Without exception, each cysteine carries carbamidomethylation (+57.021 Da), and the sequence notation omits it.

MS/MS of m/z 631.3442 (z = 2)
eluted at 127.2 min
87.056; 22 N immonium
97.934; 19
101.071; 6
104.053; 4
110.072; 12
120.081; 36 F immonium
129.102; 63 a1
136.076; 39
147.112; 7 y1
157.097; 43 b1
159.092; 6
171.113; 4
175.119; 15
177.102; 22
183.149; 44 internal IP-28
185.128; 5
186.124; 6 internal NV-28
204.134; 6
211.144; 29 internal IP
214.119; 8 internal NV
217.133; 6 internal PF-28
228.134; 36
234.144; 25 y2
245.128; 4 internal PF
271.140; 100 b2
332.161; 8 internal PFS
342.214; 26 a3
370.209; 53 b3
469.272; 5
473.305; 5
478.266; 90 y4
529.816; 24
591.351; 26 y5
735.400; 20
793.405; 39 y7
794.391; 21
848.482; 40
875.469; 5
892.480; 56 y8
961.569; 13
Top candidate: [+43.0058]-LNVVSDIPFSK
How sure: strong
Modified residues: carbamylation on the N-terminus; Elemental formula: C57H92N14O18; Explained intensity: 69%; Backbone bonds with an ion: 8 of 10; Order not fixed by the main ion series: S5-D6, P8-F9

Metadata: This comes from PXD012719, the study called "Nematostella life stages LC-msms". Organism of origin: Nematostella vectensis. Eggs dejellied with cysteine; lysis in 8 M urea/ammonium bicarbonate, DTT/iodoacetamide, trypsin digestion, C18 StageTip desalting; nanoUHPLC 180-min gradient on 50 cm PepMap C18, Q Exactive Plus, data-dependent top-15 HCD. The proteins were cleaved with trypsin. The peptide ions were fragmented by HCD.